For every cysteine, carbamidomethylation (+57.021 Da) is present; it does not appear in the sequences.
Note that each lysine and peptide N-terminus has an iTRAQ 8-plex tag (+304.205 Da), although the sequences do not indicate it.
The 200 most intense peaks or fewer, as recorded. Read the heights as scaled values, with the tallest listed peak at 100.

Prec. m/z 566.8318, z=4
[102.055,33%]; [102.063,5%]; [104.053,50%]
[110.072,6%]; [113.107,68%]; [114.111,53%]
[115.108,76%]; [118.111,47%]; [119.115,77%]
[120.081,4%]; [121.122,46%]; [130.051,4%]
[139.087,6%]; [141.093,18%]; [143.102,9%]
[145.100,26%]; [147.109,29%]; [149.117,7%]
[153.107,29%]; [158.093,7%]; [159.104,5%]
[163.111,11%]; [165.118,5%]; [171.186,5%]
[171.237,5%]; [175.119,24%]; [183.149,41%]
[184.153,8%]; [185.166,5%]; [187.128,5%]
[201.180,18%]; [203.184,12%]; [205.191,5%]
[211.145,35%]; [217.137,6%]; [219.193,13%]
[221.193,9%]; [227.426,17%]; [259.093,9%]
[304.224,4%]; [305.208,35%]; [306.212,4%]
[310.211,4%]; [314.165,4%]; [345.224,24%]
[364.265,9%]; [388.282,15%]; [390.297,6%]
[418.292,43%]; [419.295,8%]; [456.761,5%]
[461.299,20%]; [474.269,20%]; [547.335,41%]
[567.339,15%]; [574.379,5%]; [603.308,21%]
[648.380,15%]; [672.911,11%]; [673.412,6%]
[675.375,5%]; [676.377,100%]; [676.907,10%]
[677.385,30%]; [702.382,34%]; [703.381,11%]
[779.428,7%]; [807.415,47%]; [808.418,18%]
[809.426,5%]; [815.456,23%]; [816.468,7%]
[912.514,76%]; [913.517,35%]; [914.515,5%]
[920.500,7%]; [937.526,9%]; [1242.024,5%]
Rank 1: LEEMLKPLVEEGLR (prob. 99%)
Theoretical neutral mass: 2263.3071 Da
Precursor mass error: -4.0 ppm
Matched intensity: 75%
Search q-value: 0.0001
Source protein: Delta-aminolevulinic acid dehydratase (ALAD, A0A452FCW4)
Protein positions: 64-77
Protein's organism: Capra hircus
Precursor neutral mass: 2263.298 Da
Interpreted peaks:
- y1, 175.12
- y3, 345.22
- y4, 474.27
- y5, 603.31
- y6, 702.38
- y7, 815.46
- y8, 912.51
- y8 2+, 456.76
- y9 2+, 672.91
- b1, 418.29
- b2, 547.34
- b3, 676.38
- b4, 807.42
- b5, 920.50
- b6 2+, 676.91
- y1-NH3, 158.09
- a1, 390.30
- a3, 648.38
- a4, 779.43
- int PL-CO, 183.15
- int PL, 211.15
- int EE, 259.09
- int PLV, 310.21
- immonium E, 102.06
- immonium M, 104.05
- tag reporter, 113.11
- tag reporter, 114.11
- tag reporter, 115.11
- tag reporter, 118.11
- tag reporter, 119.12
- tag reporter, 121.12
- int PL-CO iso1, 184.15
- b1 iso1, 419.30
- y9 2+ iso1, 673.41
- b3 iso1, 677.39
- y6 iso1, 703.38
- b4 iso1, 808.42
- b4 iso2, 809.43
- y8 iso1, 913.52
- y8 iso2, 914.52

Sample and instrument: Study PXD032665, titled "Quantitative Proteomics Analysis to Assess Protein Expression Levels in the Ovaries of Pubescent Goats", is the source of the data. Species sampled: Capra hircus. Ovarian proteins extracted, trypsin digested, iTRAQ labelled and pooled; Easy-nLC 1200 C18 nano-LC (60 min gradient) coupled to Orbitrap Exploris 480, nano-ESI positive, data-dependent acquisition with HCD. Conditions of this sample: strain: Anhui white goat; material: ovary; itraq mix: prepubertal and pubertal ovaries. Peptides were generated by digestion with trypsin.